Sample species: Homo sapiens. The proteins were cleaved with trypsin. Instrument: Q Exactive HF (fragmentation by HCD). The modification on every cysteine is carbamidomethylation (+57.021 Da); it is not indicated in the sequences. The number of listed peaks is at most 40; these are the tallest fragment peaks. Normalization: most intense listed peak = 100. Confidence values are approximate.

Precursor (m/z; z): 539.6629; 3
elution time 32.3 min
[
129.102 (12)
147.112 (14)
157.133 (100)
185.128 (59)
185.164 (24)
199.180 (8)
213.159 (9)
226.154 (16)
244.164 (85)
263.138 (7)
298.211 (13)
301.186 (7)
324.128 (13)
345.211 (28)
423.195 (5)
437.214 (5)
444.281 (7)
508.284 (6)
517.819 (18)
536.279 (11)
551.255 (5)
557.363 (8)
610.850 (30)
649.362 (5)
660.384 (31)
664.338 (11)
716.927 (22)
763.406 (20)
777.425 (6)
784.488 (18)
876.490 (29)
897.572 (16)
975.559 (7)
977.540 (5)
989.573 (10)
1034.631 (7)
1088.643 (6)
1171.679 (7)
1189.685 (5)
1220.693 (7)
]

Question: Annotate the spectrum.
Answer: 147.112 y1, 244.164 y2, 345.211 y3, 444.281 y4, 557.363 y5, 784.488 y7, 897.572 y8, 1034.631 y9, 517.819 y9++, 1220.693 y11, 610.850 y11++, 660.384 y12++, 716.927 y13++, 185.128 b2, 298.211 b3, 129.102 y1-H2O, 226.154 y2-H2O, 157.133 a2, 185.164 internal-LV-CO, 213.159 internal-LV, 324.128 internal-GEH, 423.195 internal-VGEH, 437.214 internal-GEHL

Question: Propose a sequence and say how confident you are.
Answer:
1) ALLVGEHLNIIVTPK, probability 99%

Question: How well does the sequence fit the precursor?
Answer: Error in ppm: +0.5 (calculated m/z 539.6627).

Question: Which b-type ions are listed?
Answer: b2 and b3.